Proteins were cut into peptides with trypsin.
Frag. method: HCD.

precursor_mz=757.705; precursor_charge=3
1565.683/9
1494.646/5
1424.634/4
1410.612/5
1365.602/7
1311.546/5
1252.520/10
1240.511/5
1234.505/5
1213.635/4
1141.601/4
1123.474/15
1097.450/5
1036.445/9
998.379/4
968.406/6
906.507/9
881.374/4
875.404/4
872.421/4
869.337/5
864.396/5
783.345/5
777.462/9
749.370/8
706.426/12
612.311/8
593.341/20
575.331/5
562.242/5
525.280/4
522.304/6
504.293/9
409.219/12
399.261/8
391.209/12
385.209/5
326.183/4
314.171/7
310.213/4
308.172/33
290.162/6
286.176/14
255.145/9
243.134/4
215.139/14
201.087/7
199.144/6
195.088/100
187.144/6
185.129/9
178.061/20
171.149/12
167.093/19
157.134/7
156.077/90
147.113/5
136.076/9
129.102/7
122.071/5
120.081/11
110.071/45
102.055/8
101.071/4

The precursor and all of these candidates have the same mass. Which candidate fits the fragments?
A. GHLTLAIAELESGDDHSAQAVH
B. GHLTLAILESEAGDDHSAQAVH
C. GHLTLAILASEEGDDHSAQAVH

Option A. Match counts for b and y ions: 24 for A, 17 for B and 17 for C.

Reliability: 0.99
Peak identities:
- imm Q, 101.071
- imm E, 102.055
- imm H, 110.071
- y1, 156.077
- internal LA-CO, 157.134
- a2, 167.093
- internal LA, 185.129
- internal LT-CO, 187.144
- b2, 195.088
- internal AE, 201.087
- internal LT, 215.139
- internal EL, 243.134
- y2, 255.145
- internal TLA, 286.176
- b3-H2O, 290.162
- b3, 308.172
- internal IAE, 314.171
- y3, 326.183
- internal AIAE, 385.209
- b4-H2O, 391.209
- internal LTLA, 399.261
- b4, 409.219
- b5-H2O, 504.293
- b5, 522.304
- y5, 525.280
- y11++, 562.242
- b6-H2O, 575.331
- b6, 593.341
- y6, 612.311
- b7, 706.426
- y7, 749.370
- b8, 777.462
- y15++, 783.345
- y8, 864.396
- y17++, 875.404
- b9, 906.507
- y10, 1036.445
- y11, 1123.474
- y12-H2O, 1234.505
- y12, 1252.520
- y13, 1365.602
- y14, 1494.646
- y15, 1565.683